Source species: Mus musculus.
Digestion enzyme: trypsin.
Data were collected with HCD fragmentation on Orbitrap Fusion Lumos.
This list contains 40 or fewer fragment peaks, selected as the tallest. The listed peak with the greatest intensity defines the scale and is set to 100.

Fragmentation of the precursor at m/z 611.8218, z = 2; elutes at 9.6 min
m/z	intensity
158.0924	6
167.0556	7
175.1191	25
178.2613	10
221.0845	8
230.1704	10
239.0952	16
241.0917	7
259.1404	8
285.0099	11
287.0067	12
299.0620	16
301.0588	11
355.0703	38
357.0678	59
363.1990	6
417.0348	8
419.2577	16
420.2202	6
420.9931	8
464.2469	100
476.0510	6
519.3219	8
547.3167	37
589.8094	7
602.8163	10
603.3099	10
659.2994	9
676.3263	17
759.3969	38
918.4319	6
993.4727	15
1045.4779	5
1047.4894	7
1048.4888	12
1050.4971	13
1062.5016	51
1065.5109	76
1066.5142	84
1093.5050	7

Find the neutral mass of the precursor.
1221.629 Da, from (m/z − 1.00728) × 2.

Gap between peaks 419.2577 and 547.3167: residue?
The residue matching the gap of 128.0590 is glutamine (Q), residue mass 128.0586.

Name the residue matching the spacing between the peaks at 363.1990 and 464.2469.
The step is 101.0479; threonine (T) has residue mass 101.0477 and matches it.

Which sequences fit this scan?
[TMTpro]-NQPDTSTR, 0.99

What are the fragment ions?
y1-NH3 158.0924, y1 175.1191, y2-NH3 259.1404, y3 363.1990, b1 419.2577, y4 464.2469, a2 519.3219, b2 547.3167, parent-H2O++ 602.8163, parent-NH3++ 603.3099, y6-NH3 659.2994, y6 676.3263, b4 759.3969

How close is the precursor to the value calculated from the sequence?
Referenced to the computed m/z of 611.8210, the error is +1.3 ppm.

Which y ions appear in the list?
y1, y3, y4 and y6.

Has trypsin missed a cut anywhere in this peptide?
None.

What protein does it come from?
FAD-linked sulfhydryl oxidase ALR (Gfer, P56213), residues 149 to 156.